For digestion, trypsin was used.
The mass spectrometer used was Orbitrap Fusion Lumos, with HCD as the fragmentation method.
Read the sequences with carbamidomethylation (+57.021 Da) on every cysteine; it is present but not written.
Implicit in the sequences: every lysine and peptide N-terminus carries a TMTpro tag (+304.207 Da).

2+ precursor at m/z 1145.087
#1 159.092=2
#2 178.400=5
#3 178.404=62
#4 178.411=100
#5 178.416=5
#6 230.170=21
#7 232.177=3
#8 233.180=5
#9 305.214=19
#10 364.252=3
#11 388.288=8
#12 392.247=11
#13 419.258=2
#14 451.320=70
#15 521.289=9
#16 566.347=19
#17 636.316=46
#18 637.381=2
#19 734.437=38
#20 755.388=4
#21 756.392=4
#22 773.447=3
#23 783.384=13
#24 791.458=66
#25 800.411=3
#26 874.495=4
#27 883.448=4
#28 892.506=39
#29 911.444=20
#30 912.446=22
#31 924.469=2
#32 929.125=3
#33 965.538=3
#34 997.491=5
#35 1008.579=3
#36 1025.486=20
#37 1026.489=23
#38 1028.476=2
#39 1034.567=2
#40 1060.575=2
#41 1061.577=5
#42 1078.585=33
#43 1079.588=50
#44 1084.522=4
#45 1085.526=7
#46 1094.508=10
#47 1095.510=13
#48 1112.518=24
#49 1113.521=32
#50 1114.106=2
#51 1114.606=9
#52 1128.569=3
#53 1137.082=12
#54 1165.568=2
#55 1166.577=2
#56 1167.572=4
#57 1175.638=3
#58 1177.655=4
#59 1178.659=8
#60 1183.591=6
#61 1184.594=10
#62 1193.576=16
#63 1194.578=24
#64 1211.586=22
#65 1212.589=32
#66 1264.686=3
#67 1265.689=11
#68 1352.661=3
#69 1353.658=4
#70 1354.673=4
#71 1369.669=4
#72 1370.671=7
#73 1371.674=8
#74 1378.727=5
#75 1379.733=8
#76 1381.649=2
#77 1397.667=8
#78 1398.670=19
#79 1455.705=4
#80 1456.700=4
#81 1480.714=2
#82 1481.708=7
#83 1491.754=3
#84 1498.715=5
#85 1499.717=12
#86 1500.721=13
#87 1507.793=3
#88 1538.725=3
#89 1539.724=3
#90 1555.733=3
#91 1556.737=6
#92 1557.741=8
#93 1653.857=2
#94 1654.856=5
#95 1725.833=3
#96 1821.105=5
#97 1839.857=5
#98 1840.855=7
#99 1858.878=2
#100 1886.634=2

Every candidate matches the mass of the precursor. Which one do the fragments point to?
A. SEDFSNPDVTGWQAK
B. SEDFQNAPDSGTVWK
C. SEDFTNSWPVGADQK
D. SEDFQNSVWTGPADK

Option D: SEDFQNSVWTGPADK. b and y ions that find a matching peak: 6 for A, 11 for B, 7 for C and 22 for D.

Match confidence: very strong
Assignments: W immonium (159.092); intact tag (305.214); a(1) (364.252); b(1) (392.247); y(1) (451.320); b(2) (521.289); y(2) (566.347); b(3) (636.316); y(3) (637.381); y(4) (734.437); a(4) (755.388); y(5)-H2O (773.447); b(4) (783.384); y(5) (791.458); y(6)-H2O (874.495); a(5) (883.448); y(6) (892.506); b(5) (911.444); b(5) M+1 (912.446); a(6) (997.491); b(6) (1025.486); b(6) M+1 (1026.489); y(7)-H2O (1060.575); y(7) (1078.585); a(7) (1084.522); b(7)-H2O (1094.508); b(7) (1112.518); b(7) M+1 (1113.521); y(8) (1177.655); a(8) (1183.591); b(8)-H2O (1193.576); b(8) (1211.586); b(8) M+1 (1212.589); y(9) (1264.686); a(9) (1369.669); y(10) (1378.727); b(9) (1397.667); b(10)-H2O (1480.714); b(10) (1498.715); b(11) (1555.733); y(12) (1653.857)